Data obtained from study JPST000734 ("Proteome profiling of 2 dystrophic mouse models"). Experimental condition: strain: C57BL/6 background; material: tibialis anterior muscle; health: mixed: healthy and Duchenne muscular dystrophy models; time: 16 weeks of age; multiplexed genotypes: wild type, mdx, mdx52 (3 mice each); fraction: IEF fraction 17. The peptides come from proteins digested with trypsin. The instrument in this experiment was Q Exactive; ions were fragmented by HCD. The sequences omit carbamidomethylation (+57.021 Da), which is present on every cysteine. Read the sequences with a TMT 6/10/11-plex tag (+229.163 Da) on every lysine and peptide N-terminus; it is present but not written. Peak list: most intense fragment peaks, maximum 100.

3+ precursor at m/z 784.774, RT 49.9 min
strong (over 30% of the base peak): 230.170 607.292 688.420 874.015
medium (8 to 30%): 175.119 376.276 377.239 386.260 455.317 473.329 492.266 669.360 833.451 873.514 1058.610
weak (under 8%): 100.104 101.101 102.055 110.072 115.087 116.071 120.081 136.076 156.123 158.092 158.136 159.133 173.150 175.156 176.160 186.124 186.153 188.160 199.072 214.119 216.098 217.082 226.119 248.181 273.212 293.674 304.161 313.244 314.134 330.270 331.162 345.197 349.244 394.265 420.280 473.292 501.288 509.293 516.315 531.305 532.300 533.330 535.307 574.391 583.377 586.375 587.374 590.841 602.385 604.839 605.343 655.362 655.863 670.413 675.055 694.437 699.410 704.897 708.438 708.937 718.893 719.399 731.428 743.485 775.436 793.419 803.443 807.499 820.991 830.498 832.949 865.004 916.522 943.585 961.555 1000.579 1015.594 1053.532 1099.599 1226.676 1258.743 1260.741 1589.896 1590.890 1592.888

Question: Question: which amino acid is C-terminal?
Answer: S, that is, serine.

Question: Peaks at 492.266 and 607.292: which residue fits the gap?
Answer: The step is 115.026; aspartate (D) has residue mass 115.027 and matches it.

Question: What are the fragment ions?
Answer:
y3 331.162
y4 688.420
y5 803.443
y6 916.522
y7 1015.594
y11^2+ 873.514
b1 377.239
b2 492.266
b3 607.292
b5^2+ 531.305
b6^2+ 604.839
b7^2+ 669.360
b8^2+ 718.893
b9^2+ 775.436
b10^2+ 832.949
y2-H2O 216.098
y2-NH3 217.082
y3-NH3 314.134
y4-H2O 670.413
y11-NH3^2+ 865.004
a1 349.244
KPQ internal 583.377
IDK internal 586.375
PKF internal 602.385
PKFE internal 731.428
PKFEV internal 830.498
PKFEVI internal 943.585
imm E 102.055
imm F 120.081
cleaved tag 230.170
b6^2+ isotope 605.343
b8^2+ isotope 719.399
b10^2+ isotope 833.451
y11^2+ isotope 874.015

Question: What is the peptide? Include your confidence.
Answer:
1) FDDPKFEVIDKPQS	very strong

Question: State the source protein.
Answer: ATP synthase peripheral stalk subunit F6, mitochondrial (Atp5pf, P97450), residues 95 to 108.

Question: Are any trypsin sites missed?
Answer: No cut occurred after K5, so the count is 1.

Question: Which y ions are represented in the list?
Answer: y3, y4, y5, y6, y7 and y11.

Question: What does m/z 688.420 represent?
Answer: The signal at m/z 688.420 is annotated y4: the last 4 residues (KPQS), charge 1+.